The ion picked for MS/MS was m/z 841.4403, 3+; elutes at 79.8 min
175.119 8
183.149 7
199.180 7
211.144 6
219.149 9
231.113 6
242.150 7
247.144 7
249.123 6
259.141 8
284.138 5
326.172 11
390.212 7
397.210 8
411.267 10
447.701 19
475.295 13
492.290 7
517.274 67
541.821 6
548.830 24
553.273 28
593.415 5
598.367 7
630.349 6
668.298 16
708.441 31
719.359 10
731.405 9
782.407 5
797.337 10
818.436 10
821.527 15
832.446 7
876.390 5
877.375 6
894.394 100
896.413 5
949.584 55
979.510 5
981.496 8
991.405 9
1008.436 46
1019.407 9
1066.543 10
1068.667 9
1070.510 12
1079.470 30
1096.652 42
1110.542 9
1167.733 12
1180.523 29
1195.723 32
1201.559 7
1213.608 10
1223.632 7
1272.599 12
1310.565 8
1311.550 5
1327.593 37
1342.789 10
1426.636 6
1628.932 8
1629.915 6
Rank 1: LRLPLDIQFVFTANPEDYTNR (50%); alternatively LRLPLDLQFVFTANPEDYTNR (50%)
The sequence fits with Ile and with Leu.
Neutral mass: 2521.299 Da
Marked peaks, taking the likeliest candidate: 894.394 (y7) | 949.584 (b8) | 1008.436 (y8) | 1096.652 (b9) | 1327.593 (y11) | 1195.723 (b10) | 708.441 (b6) | 1079.470 (y9) | 1180.523 (y10) | 553.273 (y4) | 548.830 (b9^2) | 447.701 (y7^2) | 668.298 (y5) | 821.527 (b7) | 475.295 (b8^2) | 1167.733 (a10) | 1070.510 (y18^2) | 326.172 (internal PLD) | 411.267 (b7^2) | 1342.789 (b11) | 797.337 (y6) | 991.405 (y8-NH3) | 219.149 (internal FV-CO) | 175.119 (y1) | 1628.932 (b14) | 1310.565 (y11-NH3) | 598.367 (b10^2) | 183.149 (internal LP-CO) | 242.150 (internal IQ) | 390.212 (y3) | 247.144 (internal FV) | 249.123 (internal FT) | 877.375 (y7-NH3) | 231.113 (internal FT-H2O) | 211.144 (internal LP) | 876.390 (y7-H2O) | 593.415 (b5)

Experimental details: Organism(s): Maribacter sp. MAR_2009_72. Recorded for this sample: strain: MAR_2009_72 (DSM 29384); material: cells; medium: HaHa_100V with 0.3 g/L casamino acids; treatment: galactose; dose: 2 g/L; time: harvest at OD600 0.25. Digested with trypsin. Spectra from Q Exactive HF, fragmentation method HCD.